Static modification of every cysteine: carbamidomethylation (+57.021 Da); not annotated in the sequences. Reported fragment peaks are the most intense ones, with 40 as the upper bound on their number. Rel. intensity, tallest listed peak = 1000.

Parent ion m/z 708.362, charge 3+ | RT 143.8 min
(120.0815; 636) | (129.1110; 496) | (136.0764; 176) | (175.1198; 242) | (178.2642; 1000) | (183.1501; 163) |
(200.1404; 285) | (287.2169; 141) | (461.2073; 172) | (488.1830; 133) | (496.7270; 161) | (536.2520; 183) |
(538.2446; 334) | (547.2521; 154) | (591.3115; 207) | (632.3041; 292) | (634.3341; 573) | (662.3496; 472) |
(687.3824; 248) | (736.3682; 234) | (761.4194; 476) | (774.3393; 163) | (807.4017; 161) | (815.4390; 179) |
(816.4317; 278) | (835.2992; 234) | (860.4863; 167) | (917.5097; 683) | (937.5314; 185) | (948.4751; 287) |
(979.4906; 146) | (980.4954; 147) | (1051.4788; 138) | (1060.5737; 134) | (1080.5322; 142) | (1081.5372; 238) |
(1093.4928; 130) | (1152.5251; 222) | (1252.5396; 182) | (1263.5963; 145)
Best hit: DRHAMYFATLGVVASSIER
Estimated probability: 0.99
Molecular formula: C93H147N27O28S
Theoretical neutral mass: 2122.0630 Da
Bond coverage: 10 of 18
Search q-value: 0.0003
Source protein: Adenylosuccinate lyase (purB, Q2K7Y3)
Taxon: Rhizobium etli
Order not fixed by the main ion series: D1-Y6, S15-E18
Assigned peaks: y9 = 917.5097, imm F = 120.0815, y7 = 761.4194, y6 = 662.3496, b9-18(2+) = 538.2446, b11(2+) = 632.3041, y1 = 175.1198, y5 = 591.3115, imm Y = 136.0764, b7(2+) = 461.2073, y8 = 860.4863, b6 = 774.3393, b8(2+) = 496.7270, b9(2+) = 547.2521, b11 = 1263.5963, b9 = 1093.4928

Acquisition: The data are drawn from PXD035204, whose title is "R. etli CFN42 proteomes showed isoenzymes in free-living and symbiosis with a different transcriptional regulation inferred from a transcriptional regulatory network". This sample is of Rhizobium etli CFN 42 origin. Recorded for this sample: strain: CFN42; material: bacteroids from root nodules; setting: symbiosis with Phaseolus vulgaris; time: 18 days post-inoculation. Digestion: trypsin. The instrument in this experiment was LTQ; ions were fragmented by HCD.